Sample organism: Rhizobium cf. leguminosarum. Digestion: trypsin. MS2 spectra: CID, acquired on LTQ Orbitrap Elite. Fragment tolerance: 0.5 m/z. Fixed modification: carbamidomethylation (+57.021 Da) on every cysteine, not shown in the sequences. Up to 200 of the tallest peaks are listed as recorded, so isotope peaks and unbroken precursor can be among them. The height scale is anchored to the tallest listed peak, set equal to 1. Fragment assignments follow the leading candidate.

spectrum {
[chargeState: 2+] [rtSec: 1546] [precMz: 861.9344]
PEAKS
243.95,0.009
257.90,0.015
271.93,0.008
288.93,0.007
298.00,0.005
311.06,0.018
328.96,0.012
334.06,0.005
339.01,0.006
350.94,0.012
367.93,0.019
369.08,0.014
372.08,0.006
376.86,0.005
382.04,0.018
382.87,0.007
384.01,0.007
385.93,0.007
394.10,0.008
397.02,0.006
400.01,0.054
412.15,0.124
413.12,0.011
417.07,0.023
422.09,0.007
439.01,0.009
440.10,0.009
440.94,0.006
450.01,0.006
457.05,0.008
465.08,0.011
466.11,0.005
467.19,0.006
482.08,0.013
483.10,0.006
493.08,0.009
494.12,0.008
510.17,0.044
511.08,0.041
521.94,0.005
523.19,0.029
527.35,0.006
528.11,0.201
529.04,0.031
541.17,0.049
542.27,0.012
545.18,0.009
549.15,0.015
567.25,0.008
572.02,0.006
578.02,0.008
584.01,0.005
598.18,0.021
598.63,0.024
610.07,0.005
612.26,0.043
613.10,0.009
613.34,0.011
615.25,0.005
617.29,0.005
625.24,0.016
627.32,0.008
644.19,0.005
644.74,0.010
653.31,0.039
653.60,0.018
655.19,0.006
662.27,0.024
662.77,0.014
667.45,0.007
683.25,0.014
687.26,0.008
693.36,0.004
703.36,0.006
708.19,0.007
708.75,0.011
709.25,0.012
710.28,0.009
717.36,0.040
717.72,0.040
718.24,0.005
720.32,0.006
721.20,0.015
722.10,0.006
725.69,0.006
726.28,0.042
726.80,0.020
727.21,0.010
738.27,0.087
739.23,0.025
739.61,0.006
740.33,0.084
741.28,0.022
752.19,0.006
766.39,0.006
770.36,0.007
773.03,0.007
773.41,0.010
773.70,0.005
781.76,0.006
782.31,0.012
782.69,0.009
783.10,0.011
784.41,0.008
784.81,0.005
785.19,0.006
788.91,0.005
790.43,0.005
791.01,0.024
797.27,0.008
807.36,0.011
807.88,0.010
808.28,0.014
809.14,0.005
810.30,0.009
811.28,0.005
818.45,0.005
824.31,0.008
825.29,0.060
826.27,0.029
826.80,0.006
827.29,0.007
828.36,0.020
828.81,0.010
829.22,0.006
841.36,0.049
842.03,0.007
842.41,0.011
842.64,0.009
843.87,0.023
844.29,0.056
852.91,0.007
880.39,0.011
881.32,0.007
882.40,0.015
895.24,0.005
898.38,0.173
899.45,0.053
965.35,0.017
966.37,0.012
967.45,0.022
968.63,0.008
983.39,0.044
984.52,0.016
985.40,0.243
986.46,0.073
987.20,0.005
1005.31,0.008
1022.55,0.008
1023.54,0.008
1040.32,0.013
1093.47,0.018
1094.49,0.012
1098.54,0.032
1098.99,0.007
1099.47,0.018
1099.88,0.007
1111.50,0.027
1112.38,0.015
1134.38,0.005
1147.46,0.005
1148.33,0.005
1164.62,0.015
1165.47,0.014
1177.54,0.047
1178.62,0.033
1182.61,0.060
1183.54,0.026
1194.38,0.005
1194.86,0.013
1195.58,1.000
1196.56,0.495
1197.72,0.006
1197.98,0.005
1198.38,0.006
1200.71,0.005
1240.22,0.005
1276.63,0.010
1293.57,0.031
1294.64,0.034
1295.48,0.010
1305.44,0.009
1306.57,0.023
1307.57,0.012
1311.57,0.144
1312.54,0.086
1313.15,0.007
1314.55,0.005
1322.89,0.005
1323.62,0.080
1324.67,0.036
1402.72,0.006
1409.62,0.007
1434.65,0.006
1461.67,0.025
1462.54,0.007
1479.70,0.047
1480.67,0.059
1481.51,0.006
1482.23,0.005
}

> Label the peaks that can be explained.
412.15 y4, 541.17 y5 +E, 612.26 y6 +A, 740.33 y8 +GA, 841.36 y9 +T, 898.38 y10 +G, 985.40 y11 +S, 1098.54 y12 +I, 1195.58 y13 +P, 598.18 y13 2+, 1323.62 y14 +Q, 662.27 y14 2+, 726.28 y15 2+ +Q, 791.01 y16 2+ +E, 400.01 b4, 528.11 b5 +Q, 738.27 b7 +PI, 825.29 b8 +S, 983.39 b10 +GT, 1111.50 b12 +GA, 1182.61 b13 +A, 1311.57 b14 +E, 1479.70 b16 +PA, 523.19 y5-H2O, 967.45 y11-H2O, 1177.54 y13-H2O, 1306.57 y14-NH3, 653.31 y14-H2O 2+, 510.17 b5-H2O, 1293.57 b14-H2O, 1294.64 b14-NH3, 1461.67 b16-H2O, 413.12 y4 isotope, 529.04 b5 isotope, 542.27 y5 isotope, 613.10 y6 isotope, 739.23 b7 isotope, 741.28 y8 isotope, 826.27 b8 isotope, 899.45 y10 isotope, 968.63 y11-H2O isotope, 984.52 b10 isotope, 986.46 y11 isotope, 1112.38 b12 isotope, 1183.54 b13 isotope, 1196.56 y13 isotope, 1295.48 b14-NH3 isotope, 1307.57 y14-NH3 isotope, 1312.54 b14 isotope, 1324.67 y14 isotope, 1462.54 b16-H2O isotope

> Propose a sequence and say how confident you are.
AAEQQPISGTGAAEPAPK
Probability: 99%